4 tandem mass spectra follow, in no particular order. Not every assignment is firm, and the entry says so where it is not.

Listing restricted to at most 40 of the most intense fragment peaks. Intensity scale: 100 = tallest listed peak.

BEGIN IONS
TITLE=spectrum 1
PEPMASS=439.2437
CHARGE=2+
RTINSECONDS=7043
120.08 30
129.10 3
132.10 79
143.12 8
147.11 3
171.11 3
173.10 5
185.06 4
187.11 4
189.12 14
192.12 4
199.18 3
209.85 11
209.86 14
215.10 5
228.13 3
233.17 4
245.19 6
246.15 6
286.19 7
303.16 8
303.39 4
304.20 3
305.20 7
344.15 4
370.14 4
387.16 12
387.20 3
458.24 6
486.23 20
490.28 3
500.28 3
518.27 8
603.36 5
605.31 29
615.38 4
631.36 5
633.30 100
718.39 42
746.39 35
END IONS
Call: DDRVFIL (confidence 90%)
Precursor error: +2.7 ppm; Bond coverage: 4 of 6; Species: Drosophila melanogaster
What each peak is:
m/z 120.08: imm F
m/z 132.10: y1
m/z 245.19: y2
m/z 370.14: b3-NH3
m/z 387.16: b3
m/z 458.24: a4
m/z 486.23: b4
m/z 518.27: DRVF internal
m/z 605.31: a5
m/z 633.30: b5
m/z 718.39: a6
m/z 746.39: b6

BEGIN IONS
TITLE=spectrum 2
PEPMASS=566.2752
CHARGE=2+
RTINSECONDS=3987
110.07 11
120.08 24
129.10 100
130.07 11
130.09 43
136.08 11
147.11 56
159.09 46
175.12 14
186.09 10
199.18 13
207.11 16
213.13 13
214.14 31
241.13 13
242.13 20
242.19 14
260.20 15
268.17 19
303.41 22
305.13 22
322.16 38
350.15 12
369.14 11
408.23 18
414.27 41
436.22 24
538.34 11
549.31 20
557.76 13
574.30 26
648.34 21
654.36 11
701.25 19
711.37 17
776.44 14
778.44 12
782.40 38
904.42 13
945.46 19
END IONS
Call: WYAHC(+57.02)PGLK (confidence 99%)
Precursor error: +2.4 ppm; Bond coverage: 7 of 8; Species: Drosophila melanogaster
What each peak is:
m/z 110.07: imm H
m/z 129.10: y1-H2O
m/z 130.09: y1-NH3
m/z 136.08: imm Y
m/z 147.11: y1
m/z 159.09: imm W
m/z 242.19: y2-H2O
m/z 260.20: y2
m/z 268.17: PGL internal
m/z 322.16: a2
m/z 350.15: b2
m/z 369.14: AHC(+57.02) internal
m/z 414.27: y4
m/z 557.76: prec-NH3^2+
m/z 574.30: y5
m/z 711.37: y6
m/z 782.40: y7
m/z 945.46: y8

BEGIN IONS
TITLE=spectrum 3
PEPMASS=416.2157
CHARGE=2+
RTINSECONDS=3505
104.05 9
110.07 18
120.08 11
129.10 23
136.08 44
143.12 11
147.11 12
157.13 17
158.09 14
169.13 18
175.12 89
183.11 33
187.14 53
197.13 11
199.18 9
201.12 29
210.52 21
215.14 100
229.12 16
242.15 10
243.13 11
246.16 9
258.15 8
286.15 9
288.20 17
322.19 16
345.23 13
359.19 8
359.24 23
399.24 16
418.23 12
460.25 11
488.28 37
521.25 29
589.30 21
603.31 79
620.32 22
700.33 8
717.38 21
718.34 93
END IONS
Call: LDDELAR (confidence 70%) or IDEEVAR (confidence 30%)
Another sequence also explains some of the peaks.
What each peak is for the first candidate:
m/z 158.09: y1-NH3
m/z 175.12: y1
m/z 201.12: a2
m/z 229.12: b2
m/z 246.16: y2
m/z 359.24: y3
m/z 488.28: y4
m/z 603.31: y5
m/z 700.33: y6-H2O
m/z 718.34: y6

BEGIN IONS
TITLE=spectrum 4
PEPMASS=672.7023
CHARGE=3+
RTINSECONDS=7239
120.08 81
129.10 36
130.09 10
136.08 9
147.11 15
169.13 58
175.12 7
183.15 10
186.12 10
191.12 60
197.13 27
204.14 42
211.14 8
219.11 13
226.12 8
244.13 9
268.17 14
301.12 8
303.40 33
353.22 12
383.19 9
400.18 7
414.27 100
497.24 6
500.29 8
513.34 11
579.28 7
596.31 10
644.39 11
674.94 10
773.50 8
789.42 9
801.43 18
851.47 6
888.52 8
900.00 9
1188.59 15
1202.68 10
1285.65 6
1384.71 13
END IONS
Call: AFPVADNVADKDFLVPIGK (confidence 99%)
Precursor error: +6.1 ppm; Bond coverage: 9 of 18; Species: Drosophila melanogaster
What each peak is:
m/z 120.08: imm F
m/z 129.10: y1-H2O
m/z 130.09: y1-NH3
m/z 147.11: y1
m/z 169.13: PV-CO internal
m/z 183.15: PI-CO internal
m/z 186.12: y2-H2O
m/z 191.12: a2
m/z 197.13: PV internal
m/z 204.14: y2
m/z 211.14: PI internal
m/z 219.11: b2
m/z 244.13: DK internal
m/z 268.17: PVA internal
m/z 301.12: ADN internal
m/z 383.19: PVAD internal
m/z 400.18: VADN internal
m/z 414.27: y4
m/z 497.24: PVADN internal
m/z 513.34: y5
m/z 596.31: PVADNV internal
m/z 773.50: y7
m/z 801.43: y15^2+
m/z 888.52: y8
m/z 1202.68: y11

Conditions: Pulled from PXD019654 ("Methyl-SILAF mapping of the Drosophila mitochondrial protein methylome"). In terms of species, the sample is from Drosophila melanogaster. The digesting enzyme was trypsin. Which fragmentation method? HCD.